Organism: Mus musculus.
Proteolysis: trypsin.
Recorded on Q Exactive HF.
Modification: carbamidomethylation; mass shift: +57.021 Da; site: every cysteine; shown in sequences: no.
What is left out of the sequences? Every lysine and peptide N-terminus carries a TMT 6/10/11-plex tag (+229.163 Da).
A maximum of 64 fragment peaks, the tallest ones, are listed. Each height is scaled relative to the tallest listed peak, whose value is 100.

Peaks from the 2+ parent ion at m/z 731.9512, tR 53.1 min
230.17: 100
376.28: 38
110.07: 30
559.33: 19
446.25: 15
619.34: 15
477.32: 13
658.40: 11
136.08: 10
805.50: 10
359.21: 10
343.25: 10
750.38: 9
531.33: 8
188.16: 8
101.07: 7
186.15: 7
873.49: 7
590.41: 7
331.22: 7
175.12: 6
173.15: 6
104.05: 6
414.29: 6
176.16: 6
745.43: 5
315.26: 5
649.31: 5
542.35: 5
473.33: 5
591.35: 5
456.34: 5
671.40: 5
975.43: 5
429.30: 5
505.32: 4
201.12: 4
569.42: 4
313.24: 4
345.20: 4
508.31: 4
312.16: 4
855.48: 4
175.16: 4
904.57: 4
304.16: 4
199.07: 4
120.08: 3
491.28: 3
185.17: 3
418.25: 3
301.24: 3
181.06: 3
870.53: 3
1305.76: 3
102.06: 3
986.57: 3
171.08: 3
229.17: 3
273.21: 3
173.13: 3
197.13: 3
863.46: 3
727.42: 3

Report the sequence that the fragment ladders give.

A precursor at m/z 731.9512 with charge 2+ means a neutral mass of 1461.888 Da.

y series from the C-terminal end, starting value H2O + H+ (19.018):
y1 376.28: +357.26 = K(+229.16)
y2 477.32: +101.04 = T
y3 590.41: +113.09 = L/I
y5 805.50: +215.09 = possibly N + T, or Q + S
y6 904.57: +99.07 = V
The gap from the last y ion to the whole peptide (MH+) is 558.33, which corresponds to unidentified residues

b series | from N-terminus | start H+ (1.007):
b1 359.21: +358.20 = E with the terminal +229.16
b2 446.25: +87.04 = S
b3 559.33: +113.08 = L/I
b4 658.40: +99.07 = V
b5 745.43: +87.03 = S
b6 873.49: +128.06 = Q
b7 986.57: +113.08 = L/I
Delta mass, final b ion to full peptide (MH+ minus water): 458.31 = possibly K(+229.16) + T

The matching sequence is ESLVSQLTK, which has a calculated mass of 1461.881 Da. Telling L from I takes more than these masses.

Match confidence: high, 99%
Peaks accounted for: 101.07: Imm-Q, 102.06: Imm-E, 230.17: tag ion, 331.22: a1, 359.21: b1, 376.28: y1, 418.25: a2, 446.25: b2, 477.32: y2, 531.33: a3, 559.33: b3, 590.41: y3, 658.40: b4, 727.42: b5-H2O, 745.43: b5, 805.50: y5, 855.48: b6-H2O, 873.49: b6, 904.57: y6, 986.57: b7
Likely also present: FNQMLNQIPNDYHSSR, charge 3, m/z 731.70; its peaks: 175.12: y1, 491.28: b2, 619.34: b3, 649.31: y5, 750.38: b4, 863.46: b5, 975.43: y8